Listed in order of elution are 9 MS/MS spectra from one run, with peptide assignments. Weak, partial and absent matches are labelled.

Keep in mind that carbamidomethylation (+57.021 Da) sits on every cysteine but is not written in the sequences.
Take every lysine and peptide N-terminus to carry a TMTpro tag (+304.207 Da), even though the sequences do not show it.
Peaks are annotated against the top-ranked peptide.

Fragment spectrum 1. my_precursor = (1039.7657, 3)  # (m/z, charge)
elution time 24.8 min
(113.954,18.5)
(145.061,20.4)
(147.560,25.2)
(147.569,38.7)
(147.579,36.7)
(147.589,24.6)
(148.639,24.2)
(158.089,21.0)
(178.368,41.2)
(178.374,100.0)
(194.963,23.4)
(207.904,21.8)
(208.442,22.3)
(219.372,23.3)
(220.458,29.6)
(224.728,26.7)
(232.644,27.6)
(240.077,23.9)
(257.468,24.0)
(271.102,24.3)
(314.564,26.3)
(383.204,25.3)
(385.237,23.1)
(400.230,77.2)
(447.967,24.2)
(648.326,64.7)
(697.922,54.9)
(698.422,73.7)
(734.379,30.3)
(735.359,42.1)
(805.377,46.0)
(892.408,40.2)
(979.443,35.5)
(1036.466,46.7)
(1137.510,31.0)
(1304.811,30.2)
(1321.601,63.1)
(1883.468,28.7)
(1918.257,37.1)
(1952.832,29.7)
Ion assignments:
mz,ion
383.204,y4-NH3
400.230,y4
648.326,b5
735.359,b6
805.377,y9
892.408,y10
979.443,y11
1036.466,y12
1137.510,y13
1321.601,y15
Match: GGGGN[Deamidated]SS[Phospho]SSGSGSGSGSGSPSTGSSGSSSSPGAR
Certainty: 0.90
Taxon: Mus musculus

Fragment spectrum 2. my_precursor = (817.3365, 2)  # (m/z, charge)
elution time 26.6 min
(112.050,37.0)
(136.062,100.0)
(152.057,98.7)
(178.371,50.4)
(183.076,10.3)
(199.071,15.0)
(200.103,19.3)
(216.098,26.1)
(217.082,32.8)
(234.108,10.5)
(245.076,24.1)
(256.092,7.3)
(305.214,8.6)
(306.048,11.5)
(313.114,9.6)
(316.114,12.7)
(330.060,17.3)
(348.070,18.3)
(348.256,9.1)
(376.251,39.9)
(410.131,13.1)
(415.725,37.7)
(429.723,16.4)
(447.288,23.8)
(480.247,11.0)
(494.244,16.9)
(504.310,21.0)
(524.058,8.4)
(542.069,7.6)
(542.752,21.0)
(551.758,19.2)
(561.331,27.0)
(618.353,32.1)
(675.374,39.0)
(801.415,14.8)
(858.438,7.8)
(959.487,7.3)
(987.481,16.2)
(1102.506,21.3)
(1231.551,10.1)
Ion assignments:
mz,ion
216.098,y2-H2O
217.082,y2-NH3
234.108,y2
305.214,tag ion
316.114,int. DEA
348.256,a1
376.251,b1
447.288,b2
504.310,b3
561.331,b4
618.353,b5
675.374,b6
801.415,b8-H3PO4
858.438,b9-H3PO4
987.481,b10-H3PO4
1102.506,b11-H3PO4
1231.551,b12-H3PO4
Match: AAGGGGGS[Phospho]GEDEAQS
Certainty: 0.99
Taxon: Mus musculus

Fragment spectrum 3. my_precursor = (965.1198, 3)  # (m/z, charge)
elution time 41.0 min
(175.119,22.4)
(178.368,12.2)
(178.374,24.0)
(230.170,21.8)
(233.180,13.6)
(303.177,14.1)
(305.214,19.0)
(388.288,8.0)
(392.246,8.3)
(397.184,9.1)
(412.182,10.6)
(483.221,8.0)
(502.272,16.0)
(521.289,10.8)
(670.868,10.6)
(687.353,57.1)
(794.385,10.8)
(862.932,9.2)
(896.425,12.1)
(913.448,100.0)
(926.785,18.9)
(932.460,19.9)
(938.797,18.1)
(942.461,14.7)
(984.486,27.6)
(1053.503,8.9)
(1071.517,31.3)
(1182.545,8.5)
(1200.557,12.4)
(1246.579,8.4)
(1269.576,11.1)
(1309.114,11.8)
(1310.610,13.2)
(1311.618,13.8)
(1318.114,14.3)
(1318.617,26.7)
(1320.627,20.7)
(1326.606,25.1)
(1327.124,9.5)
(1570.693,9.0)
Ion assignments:
mz,ion
175.119,y1
303.177,y2
305.214,tag ion
392.246,b1
412.182,int. PEGQ
483.221,int. PEGQA
502.272,y4
521.289,b2
670.868,b7^2+
687.353,y6
794.385,b5
862.932,b11-H3PO4^2+
896.425,y8-NH3
913.448,y8
932.460,precursor-H3PO4^3+
984.486,y9
1053.503,y10-H2O
1071.517,y10
1182.545,y11-H2O
1200.557,y11
1269.576,y12-H3PO4
1326.606,y13-H3PO4
Match: SESGEKNEGS[Phospho]ESAPEGQAQQR
Certainty: 0.99
Taxon: Mus musculus

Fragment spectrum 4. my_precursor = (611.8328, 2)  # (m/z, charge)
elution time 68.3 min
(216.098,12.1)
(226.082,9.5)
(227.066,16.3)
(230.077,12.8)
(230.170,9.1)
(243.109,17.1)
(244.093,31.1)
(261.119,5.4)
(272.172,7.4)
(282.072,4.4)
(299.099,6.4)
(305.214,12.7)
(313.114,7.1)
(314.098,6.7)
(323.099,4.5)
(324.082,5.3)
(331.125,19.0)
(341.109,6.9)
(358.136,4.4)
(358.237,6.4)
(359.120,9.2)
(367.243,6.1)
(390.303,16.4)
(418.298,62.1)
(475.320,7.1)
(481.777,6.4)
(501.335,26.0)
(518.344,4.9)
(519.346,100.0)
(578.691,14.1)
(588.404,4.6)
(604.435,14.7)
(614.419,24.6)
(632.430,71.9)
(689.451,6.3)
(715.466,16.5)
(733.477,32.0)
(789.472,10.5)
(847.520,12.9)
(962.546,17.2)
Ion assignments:
mz,ion
216.098,int. TN
230.077,int. ND
243.109,y2-H2O
244.093,y2-NH3
261.119,y2
305.214,tag ion
313.114,int. TND-H2O
331.125,int. TND
358.136,y3-H2O
359.120,y3-NH3
390.303,a1
418.298,b1
501.335,b2-H2O
519.346,b2
604.435,a3
614.419,b3-H2O
632.430,b3
715.466,b4-H2O
733.477,b4
847.520,b5
962.546,b6
Match: ITITNDQN
Certainty: 0.99
Taxon: Mus musculus

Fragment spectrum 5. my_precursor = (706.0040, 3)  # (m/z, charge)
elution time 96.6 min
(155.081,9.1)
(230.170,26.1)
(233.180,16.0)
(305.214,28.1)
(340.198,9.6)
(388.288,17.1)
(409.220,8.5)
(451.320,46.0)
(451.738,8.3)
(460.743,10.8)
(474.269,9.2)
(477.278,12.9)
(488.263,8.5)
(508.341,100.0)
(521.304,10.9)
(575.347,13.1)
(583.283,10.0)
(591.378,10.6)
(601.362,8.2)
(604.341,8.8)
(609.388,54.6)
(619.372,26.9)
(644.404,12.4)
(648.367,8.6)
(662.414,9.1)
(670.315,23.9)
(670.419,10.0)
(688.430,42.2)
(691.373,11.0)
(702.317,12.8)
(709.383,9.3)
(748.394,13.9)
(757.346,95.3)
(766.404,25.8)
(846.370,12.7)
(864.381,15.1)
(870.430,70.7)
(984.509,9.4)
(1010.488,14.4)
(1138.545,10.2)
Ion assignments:
mz,ion
305.214,tag ion
409.220,y3
521.304,b2-H3PO4
583.283,y5
670.315,y6
702.317,b3-H2O
709.383,b4-H3PO4
757.346,y7
766.404,b5-H3PO4
846.370,b5-H2O
864.381,b5
870.430,y8
Match: S[Phospho]FTSGPGARISSSSFSR as its M+1 isotope
Certainty: 0.90
Taxon: Mus musculus

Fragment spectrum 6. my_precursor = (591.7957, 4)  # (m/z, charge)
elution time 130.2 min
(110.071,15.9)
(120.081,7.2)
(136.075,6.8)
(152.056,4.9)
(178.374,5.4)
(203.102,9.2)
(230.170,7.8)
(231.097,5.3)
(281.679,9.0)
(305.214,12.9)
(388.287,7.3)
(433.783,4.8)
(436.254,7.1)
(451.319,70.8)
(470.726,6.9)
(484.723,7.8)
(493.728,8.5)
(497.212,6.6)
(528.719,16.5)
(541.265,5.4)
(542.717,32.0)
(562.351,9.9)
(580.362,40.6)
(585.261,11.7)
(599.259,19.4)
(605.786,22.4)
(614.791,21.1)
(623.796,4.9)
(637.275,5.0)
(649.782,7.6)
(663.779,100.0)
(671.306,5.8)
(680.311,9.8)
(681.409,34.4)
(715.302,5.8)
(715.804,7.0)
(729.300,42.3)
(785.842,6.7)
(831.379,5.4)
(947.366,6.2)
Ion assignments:
mz,ion
110.071,immonium H
203.102,int. TE-CO
231.097,int. TE
281.679,y2-H2O^2+
305.214,tag ion
436.254,b1
451.319,y1
493.728,b6-H3PO4^2+
542.717,b6^2+
562.351,y2-H2O
580.362,y2
599.259,b7^2+
614.791,b8-H3PO4^2+
637.275,int. PCHIE
663.779,b8^2+
680.311,b9-H3PO4^2+
681.409,y3
729.300,b9^2+
785.842,b10^2+
947.366,b5
Match: MSS[Phospho]PCHIEMILTEK
Certainty: 0.80
Not ruled out: MS[Phospho]SPCHIEMILTEK, 0.20

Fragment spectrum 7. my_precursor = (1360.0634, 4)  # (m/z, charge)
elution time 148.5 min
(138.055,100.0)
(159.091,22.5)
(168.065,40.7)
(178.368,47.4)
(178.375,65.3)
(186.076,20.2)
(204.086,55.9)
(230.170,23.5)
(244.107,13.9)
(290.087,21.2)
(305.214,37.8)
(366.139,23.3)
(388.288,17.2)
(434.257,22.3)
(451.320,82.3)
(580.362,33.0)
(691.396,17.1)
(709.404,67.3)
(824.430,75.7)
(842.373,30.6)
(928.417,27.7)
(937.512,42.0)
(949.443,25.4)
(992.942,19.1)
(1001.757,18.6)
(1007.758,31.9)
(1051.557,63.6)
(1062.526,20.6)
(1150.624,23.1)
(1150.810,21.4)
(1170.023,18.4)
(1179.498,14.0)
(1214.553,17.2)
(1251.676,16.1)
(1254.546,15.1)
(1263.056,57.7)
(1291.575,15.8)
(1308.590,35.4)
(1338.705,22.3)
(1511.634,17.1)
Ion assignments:
mz,ion
159.091,immonium W
244.107,int. GW
305.214,tag ion
434.257,b1
451.320,y1
580.362,y2
691.396,y3-H2O
709.404,y3
824.430,y4
928.417,b12^2+
937.512,y5
949.443,b5
992.942,b13^2+
1051.557,y6
1062.526,b6
1150.624,y7
1170.023,b16-H3PO4^2+
1251.676,y8
1291.575,b8-NH3
1308.590,b8
1338.705,y9
Match: EEQEELMDFERDEERS[Phospho]ANGGS[Phospho]ES[Phospho]DGEENIGWSTVNLDEEK
Certainty: 0.50

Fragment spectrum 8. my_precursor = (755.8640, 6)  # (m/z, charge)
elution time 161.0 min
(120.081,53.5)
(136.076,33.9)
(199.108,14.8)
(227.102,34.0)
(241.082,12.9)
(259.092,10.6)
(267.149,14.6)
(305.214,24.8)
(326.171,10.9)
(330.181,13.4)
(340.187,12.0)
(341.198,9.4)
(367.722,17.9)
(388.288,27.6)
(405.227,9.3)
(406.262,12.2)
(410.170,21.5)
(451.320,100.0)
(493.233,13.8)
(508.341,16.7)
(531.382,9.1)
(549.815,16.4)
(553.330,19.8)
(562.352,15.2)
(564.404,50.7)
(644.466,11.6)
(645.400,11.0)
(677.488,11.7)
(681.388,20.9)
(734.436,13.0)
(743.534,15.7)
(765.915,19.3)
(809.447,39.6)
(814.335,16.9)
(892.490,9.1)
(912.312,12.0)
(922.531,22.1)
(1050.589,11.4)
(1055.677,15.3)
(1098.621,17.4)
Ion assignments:
mz,ion
120.081,immonium F
136.076,immonium Y
241.082,int. EE-H2O
259.092,int. EE
305.214,tag ion
406.262,b1
451.320,y1
553.330,b2
564.404,y2
677.488,y3
681.388,b3
809.447,b4
922.531,b5
1050.589,b6
Match: TFQQIQEEEDDDYPGSYS[Phospho]PQDPSAGPLLTEELIK as its M+2 isotope
Certainty: 0.40
Not ruled out: TFQQIQEEEDDDYPGSYSPQDPSAGPLLT[Phospho]EELIK as its M+2 isotope, 0.15; TFQQIQEEEDDDYPGS[Phospho]YSPQDPSAGPLLTEELIK as its M+2 isotope, 0.10; TFQQIQEEEDDDYPGSYSPQDPS[Phospho]AGPLLTEELIK as its M+2 isotope, 0.10

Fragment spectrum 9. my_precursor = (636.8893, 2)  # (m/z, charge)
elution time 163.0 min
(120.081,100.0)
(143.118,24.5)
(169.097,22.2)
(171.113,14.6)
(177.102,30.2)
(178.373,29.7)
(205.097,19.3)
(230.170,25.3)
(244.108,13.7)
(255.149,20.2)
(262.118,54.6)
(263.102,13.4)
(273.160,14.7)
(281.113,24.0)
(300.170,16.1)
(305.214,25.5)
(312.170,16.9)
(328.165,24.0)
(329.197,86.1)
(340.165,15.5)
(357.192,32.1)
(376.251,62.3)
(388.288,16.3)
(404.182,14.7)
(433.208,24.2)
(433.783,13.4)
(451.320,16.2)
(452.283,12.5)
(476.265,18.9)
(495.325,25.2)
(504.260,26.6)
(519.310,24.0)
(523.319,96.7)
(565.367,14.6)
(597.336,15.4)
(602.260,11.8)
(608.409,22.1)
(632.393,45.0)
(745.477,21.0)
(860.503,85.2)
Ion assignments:
mz,ion
305.214,tag ion
519.310,b2
632.393,b3
745.477,b4
860.503,b5
Match: VDILDPALL
Certainty: 0.50

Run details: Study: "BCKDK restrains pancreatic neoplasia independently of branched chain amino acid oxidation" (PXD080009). Derived from Mus musculus. Recorded for this sample: material: pancreas tissue; extract: phosphopeptide enrichment (Fe-NTA). Proteolysis: trypsin. Instrument: Orbitrap Fusion Lumos; fragmentation: HCD.